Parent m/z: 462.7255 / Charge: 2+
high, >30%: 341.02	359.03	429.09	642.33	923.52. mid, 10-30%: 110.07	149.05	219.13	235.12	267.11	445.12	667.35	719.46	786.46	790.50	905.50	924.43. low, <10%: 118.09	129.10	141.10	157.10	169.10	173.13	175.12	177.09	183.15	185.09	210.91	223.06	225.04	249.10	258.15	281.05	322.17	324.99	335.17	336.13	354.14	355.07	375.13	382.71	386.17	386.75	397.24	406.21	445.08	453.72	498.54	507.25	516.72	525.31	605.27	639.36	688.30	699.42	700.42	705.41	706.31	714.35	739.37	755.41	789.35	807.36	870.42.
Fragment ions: 118.09 y1+ | 219.13 y2+ | 267.11 b2+ | 354.14 b3+ | 605.27 b6+ | 706.31 b7+ | 807.36 b8+ | 249.10 b2-H2O+ | 336.13 b3-H2O+ | 688.30 b7-H2O+ | 789.35 b8-H2O+ | 453.72 parent-H2O++ | 110.07 imm. H
Proposed sequence: EHSPPGTTV
Chance of being right: 90%
Chemical formula: C39H61N11O15
Error: +1.7 ppm
Explained intensity: 14%
Backbone bonds with an ion: 5 of 8
Protein: Cadherin-23 (CDH23, Q9H251)
Neutral mass: 923.436 Da
Stretches of unproven order: E1-H2, P4-G6

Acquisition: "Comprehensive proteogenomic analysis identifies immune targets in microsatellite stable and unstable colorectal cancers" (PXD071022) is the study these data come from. Sample species: Homo sapiens. Recorded for this sample: material: primary tumor tissue (colon); clinical group: colorectal adenocarcinoma; extract: HLA class I peptides (W6/32 immunoprecipitation). Data were acquired on peptides that had not been treated with a protease. Acquisition was done on Orbitrap Ascend.